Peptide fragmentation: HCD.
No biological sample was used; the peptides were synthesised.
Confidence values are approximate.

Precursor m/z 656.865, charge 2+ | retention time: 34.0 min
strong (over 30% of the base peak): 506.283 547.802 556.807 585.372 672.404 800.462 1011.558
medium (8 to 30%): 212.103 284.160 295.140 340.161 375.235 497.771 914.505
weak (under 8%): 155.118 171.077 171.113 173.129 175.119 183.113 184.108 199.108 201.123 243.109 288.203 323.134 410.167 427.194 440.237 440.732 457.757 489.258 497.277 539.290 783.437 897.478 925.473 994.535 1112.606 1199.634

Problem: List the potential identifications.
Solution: {"LSTPNQSPLSIR": "99%"}

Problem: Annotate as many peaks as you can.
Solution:
  171.11 int. TP-28
  173.13 a2
  175.12 y1
  183.11 b2-18
  184.11 int. PN-28
  199.11 int. TP
  201.12 b2
  212.10 int. PN
  243.11 int. NQ
  284.16 b3-18
  288.20 y2
  340.16 int. PNQ
  375.24 y3
  427.19 int. PNQS
  457.76 y8^2
  497.28 y9-18^2
  497.77 y9-17^2
  506.28 y9^2
  547.80 y10-18^2
  556.81 y10^2
  585.37 y5
  672.40 y6
  783.44 y7-17
  800.46 y7
  897.48 y8-17
  914.51 y8
  994.54 y9-17
  1011.56 y9
  1112.61 y10
  1199.63 y11